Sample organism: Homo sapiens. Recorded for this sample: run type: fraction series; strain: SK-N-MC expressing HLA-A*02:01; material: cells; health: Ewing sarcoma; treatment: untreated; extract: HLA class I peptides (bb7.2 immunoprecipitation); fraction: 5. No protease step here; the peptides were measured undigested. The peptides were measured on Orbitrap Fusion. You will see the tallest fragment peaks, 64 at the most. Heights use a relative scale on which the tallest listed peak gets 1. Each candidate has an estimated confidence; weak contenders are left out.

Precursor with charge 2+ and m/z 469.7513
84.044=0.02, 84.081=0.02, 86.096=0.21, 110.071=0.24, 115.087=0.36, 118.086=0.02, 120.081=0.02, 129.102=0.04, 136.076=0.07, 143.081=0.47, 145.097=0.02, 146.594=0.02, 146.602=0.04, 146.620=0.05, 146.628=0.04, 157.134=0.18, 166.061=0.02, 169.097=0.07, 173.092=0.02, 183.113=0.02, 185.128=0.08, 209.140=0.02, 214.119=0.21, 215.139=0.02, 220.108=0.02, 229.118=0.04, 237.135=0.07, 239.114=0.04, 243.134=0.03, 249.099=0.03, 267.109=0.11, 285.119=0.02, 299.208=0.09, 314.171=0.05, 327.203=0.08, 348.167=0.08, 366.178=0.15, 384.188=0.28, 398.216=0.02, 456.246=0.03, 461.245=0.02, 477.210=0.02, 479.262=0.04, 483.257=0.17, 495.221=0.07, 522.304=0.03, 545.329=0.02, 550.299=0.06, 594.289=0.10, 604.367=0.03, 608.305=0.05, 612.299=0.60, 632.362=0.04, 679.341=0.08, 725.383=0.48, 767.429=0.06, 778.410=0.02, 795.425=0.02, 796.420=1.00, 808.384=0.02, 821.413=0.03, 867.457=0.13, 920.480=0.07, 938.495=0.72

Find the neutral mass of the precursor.
First m/z − 1.00728, then × 2: 937.488 Da.

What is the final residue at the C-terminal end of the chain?
The residue is valine (V).

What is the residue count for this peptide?
Length: 9 residues.

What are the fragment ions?
118.086 (y(1) +V) | 384.188 (y(3) +HE) | 483.257 (y(4) +V) | 612.299 (y(5) +E) | 725.383 (y(6) +I) | 796.420 (y(7) +A) | 867.457 (y(8) +A) | 143.081 (b(2) +AA) | 214.119 (b(3) +A) | 327.203 (b(4) +I) | 456.246 (b(5) +E) | 821.413 (b(8) +VHE) | 229.118 (y(2)-H2O) | 366.178 (y(3)-H2O) | 594.289 (y(5)-H2O) | 778.410 (y(7)-H2O) | 115.087 (a(2)) | 299.208 (a(4)) | 938.495 (precursor) | 157.134 (AI-CO internal) | 185.128 (AI internal) | 209.140 (VH-CO internal) | 215.139 (IE-CO internal) | 237.135 (VH internal) | 239.114 (HE-CO internal) | 243.134 (IE internal) | 249.099 (HE-H2O internal) | 267.109 (HE internal) | 314.171 (AIE internal) | 479.262 (IEVH internal) | 495.221 (EVHE internal) | 84.044 (imm(E-H2O)) | 86.096 (imm(L/I)) | 110.071 (imm(H))

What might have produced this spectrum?
AAAIEVHEV (99%)

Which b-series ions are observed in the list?
b2, b3, b4, b5 and b8.